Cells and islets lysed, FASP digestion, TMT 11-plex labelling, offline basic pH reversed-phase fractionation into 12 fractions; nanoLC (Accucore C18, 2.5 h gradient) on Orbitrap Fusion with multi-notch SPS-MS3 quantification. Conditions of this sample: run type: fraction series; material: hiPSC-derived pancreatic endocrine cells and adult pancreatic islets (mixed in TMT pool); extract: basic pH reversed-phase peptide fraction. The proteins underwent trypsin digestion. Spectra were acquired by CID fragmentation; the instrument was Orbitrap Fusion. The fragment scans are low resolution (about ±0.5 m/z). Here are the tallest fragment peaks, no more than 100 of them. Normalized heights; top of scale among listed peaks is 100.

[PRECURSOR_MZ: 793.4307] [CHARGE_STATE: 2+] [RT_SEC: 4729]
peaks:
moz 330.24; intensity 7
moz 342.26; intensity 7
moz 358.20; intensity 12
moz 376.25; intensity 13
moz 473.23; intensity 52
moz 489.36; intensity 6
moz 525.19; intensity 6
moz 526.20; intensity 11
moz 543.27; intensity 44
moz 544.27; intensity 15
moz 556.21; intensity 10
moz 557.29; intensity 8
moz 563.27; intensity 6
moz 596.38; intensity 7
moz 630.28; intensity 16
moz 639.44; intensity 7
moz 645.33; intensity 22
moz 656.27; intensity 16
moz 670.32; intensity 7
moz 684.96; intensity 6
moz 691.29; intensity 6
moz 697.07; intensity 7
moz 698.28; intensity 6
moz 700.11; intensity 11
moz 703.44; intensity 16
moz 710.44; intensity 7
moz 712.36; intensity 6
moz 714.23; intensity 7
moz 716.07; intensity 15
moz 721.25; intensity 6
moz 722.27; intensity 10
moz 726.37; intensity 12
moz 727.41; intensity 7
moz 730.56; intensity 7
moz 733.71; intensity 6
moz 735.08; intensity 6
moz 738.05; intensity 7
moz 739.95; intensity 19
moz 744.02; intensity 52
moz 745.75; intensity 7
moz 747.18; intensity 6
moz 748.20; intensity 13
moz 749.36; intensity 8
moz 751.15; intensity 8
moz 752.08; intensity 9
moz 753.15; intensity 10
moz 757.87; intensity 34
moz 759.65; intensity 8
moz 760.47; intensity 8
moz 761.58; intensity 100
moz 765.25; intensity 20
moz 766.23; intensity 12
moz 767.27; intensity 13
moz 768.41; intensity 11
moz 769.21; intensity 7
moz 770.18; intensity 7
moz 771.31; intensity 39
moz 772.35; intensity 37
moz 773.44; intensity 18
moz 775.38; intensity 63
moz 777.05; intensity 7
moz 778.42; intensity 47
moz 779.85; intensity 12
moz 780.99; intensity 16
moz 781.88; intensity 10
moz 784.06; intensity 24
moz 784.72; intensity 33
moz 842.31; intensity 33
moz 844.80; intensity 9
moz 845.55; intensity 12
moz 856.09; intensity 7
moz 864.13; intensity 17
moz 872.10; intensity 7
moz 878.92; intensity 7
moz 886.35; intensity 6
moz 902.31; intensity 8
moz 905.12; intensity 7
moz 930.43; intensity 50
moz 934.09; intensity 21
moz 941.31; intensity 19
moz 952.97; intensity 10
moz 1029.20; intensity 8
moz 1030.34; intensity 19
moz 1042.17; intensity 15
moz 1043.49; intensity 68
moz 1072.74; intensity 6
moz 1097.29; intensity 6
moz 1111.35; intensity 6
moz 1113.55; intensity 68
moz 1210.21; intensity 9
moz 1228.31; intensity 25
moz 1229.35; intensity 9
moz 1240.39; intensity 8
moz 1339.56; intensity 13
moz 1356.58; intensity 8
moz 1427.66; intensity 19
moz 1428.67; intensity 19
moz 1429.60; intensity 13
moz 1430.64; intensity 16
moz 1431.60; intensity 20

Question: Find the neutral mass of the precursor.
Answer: The neutral mass is 1584.847 Da, from (m/z − 1.00728) × 2.

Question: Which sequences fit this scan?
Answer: [+229.1629]-QDATVWIPSPSR, probability 99%

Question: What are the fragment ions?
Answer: 543.27: y5; 656.27: y6; 842.31: y7; 941.31: y8; 1113.55: y10; 358.20: b1; 473.23: b2; 544.27: b3; 645.33: b4; 930.43: b6; 1043.49: b7; 525.19: y5-H2O; 726.37: b5-H2O; 330.24: a1; 526.20: b3-H2O or y5-NH3; 784.72: parent-H2O++

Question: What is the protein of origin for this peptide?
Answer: Pleckstrin homology domain-containing family A member 6 (PLEKHA6, Q9Y2H5), residues 418 to 429.